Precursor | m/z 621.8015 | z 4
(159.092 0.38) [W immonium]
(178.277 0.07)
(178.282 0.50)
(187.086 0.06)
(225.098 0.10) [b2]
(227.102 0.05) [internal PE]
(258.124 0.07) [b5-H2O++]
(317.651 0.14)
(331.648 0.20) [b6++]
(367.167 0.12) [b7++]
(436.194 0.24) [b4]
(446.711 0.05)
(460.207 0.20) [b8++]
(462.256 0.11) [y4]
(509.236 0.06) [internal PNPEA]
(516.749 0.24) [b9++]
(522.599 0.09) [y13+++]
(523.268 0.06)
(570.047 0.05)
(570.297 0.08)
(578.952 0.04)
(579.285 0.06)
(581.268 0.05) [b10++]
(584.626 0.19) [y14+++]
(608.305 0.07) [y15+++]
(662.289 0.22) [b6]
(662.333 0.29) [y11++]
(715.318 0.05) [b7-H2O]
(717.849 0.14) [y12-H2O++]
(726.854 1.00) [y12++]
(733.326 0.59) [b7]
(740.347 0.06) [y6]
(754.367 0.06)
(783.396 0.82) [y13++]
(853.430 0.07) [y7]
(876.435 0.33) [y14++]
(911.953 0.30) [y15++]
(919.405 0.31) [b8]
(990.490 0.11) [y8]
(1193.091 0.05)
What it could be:
1) SHPNPEAWLESFVHLYDVSEK - 99%
Mods: none
Molecular formula: C114H162N28O35
Monoisotopic mass: 2483.1757 Da
Matched intensity: 84%
Bond coverage: 11 of 20
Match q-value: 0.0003
Taxon: Bacillus subtilis
Residues the ladder does not order: S1-H2, P3-N4, P5-E6, S11-V13, Y16-D17, V18-K21

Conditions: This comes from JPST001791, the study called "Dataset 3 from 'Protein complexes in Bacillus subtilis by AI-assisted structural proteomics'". Biological source: Bacillus subtilis subsp. subtilis str. 168. Sample details: strain: 168; material: cells, soluble proteome; treatment: in-cell crosslinking with DSSO; extract: crosslinked peptides enriched by cation exchange and size exclusion chromatography. The digest was prepared with trypsin. The spectra were recorded on Orbitrap Fusion Lumos.